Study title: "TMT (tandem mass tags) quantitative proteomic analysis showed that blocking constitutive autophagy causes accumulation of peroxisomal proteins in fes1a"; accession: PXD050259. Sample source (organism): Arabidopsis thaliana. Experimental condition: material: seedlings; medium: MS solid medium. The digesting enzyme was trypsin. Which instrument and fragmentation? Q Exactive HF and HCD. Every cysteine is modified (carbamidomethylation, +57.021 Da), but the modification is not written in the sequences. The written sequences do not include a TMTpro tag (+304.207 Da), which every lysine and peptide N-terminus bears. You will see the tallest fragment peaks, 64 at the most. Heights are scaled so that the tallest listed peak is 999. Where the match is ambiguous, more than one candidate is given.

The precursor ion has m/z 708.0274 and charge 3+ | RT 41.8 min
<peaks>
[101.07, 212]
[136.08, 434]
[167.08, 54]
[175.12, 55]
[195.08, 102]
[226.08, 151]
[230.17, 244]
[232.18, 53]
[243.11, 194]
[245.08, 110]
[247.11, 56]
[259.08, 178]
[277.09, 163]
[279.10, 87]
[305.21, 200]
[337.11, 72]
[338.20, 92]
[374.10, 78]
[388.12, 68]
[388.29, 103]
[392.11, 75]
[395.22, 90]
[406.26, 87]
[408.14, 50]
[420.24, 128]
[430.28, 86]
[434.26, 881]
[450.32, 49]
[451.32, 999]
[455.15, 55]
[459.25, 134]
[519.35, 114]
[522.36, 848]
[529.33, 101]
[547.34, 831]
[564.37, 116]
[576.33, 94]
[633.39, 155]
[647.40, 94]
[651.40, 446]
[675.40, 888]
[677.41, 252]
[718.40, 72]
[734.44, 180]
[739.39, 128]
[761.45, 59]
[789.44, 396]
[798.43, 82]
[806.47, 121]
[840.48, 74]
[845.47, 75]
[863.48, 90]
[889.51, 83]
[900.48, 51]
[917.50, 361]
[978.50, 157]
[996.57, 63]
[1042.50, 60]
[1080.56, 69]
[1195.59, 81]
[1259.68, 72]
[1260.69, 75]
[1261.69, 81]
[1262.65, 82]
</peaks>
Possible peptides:
- EIQNQYDEM[Oxidation]EAK, 99%
Modifications: oxidation on M9
Monoisotopic mass: 2121.0545 Da
Mass error: +2.7 ppm
Backbone bonds with an ion: 11 of 11
Precursor neutral mass: 2121.060 Da
Residues whose order the peaks leave open: none
Peak annotations:
<peaks>
[101.07, 212] = imm. Q
[136.08, 434] = imm. Y
[167.08, 54] = unknown
[175.12, 55] = unknown
[195.08, 102] = unknown
[226.08, 151] = unknown
[230.17, 244] = unknown
[232.18, 53] = unknown
[243.11, 194] = internal QN
[245.08, 110] = internal DE
[247.11, 56] = unknown
[259.08, 178] = internal EM[Oxidation]-H2O
[277.09, 163] = internal EM[Oxidation]
[279.10, 87] = internal YD
[305.21, 200] = tag ion
[337.11, 72] = unknown
[338.20, 92] = unknown
[374.10, 78] = internal DEM[Oxidation]-H2O
[388.12, 68] = unknown
[388.29, 103] = unknown
[392.11, 75] = internal DEM[Oxidation]
[395.22, 90] = unknown
[406.26, 87] = a1
[408.14, 50] = internal YDE
[420.24, 128] = unknown
[430.28, 86] = unknown
[434.26, 881] = b1
[450.32, 49] = unknown
[451.32, 999] = y1
[455.15, 55] = unknown
[459.25, 134] = unknown
[519.35, 114] = a2
[522.36, 848] = y2
[529.33, 101] = b2-H2O
[547.34, 831] = b2
[564.37, 116] = unknown
[576.33, 94] = unknown
[633.39, 155] = y3-H2O
[647.40, 94] = a3
[651.40, 446] = y3
[675.40, 888] = b3
[677.41, 252] = unknown
[718.40, 72] = unknown
[734.44, 180] = y4-CH4SO
[739.39, 128] = unknown
[761.45, 59] = a4
[789.44, 396] = b4
[798.43, 82] = y4
[806.47, 121] = unknown
[840.48, 74] = unknown
[845.47, 75] = unknown
[863.48, 90] = y5-CH4SO
[889.51, 83] = a5
[900.48, 51] = b5-NH3
[917.50, 361] = b5
[978.50, 157] = y6-CH4SO
[996.57, 63] = unknown
[1042.50, 60] = y6
[1080.56, 69] = b6
[1195.59, 81] = b7
[1259.68, 72] = unknown
[1260.69, 75] = unknown
[1261.69, 81] = unknown
[1262.65, 82] = unknown
</peaks>
Probable second peptide in the scan: DGVYPEK, charge 2, m/z 708.41; its peaks: b3 576.33, y3 677.41, b4 739.39, y4 840.48, y6 996.57